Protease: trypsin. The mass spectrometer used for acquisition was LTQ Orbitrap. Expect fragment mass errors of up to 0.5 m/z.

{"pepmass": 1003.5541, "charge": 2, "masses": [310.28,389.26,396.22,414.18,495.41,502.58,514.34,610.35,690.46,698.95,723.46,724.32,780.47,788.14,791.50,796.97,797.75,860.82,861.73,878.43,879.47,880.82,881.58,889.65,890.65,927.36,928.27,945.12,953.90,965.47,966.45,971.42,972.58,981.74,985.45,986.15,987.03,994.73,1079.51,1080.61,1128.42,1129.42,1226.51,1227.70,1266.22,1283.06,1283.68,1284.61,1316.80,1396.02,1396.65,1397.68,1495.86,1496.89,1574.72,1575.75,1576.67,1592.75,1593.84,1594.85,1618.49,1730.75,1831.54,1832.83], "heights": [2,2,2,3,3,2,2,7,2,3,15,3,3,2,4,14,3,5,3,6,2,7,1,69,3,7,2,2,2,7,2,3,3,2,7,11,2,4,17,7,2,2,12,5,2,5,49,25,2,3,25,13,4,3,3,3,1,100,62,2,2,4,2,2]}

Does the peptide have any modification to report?
No.

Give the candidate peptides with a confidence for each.
VEGKPVLGFNSSTTSLLTR
How sure: secure
Close rivals: -

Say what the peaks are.
- y3+, 389.26
- b4-H2O+, 396.22
- b4+, 414.18
- b6+, 610.35
- y13++, 698.95
- b7+, 723.46
- b7+ 13C, 724.32
- b8+, 780.47
- y7+, 791.50
- y15++, 796.97
- y8+, 878.43
- y8+ 13C, 879.47
- y17++, 889.65
- b9+, 927.36
- b9+ 13C, 928.27
- y9+, 965.47
- y9+ 13C, 966.45
- parent-H2O++, 994.73
- y10+, 1079.51
- y10+ 13C, 1080.61
- y11+, 1226.51
- y11+ 13C, 1227.70
- y12+, 1283.68
- y12+ 13C, 1284.61
- y13+, 1396.65
- y13+ 13C, 1397.68
- y14+, 1495.86
- y14+ 13C, 1496.89
- y15-H2O+, 1574.72
- y15-NH3+, 1575.75
- y15-NH3+ 13C, 1576.67
- y15+, 1592.75
- y15+ 13C, 1593.84
- b17+, 1730.75

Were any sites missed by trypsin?
No site was missed.

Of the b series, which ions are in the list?
b4, b6, b7, b8, b9 and b17.

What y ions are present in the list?
y3, y7, y8, y9, y10, y11, y12, y13, y14, y15 and y17.

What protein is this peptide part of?
Glucose-6-phosphate isomerase, cytosolic A (Os03g0776000, P42862), residues 531 to 549; it is shared, with other genes numbering 1.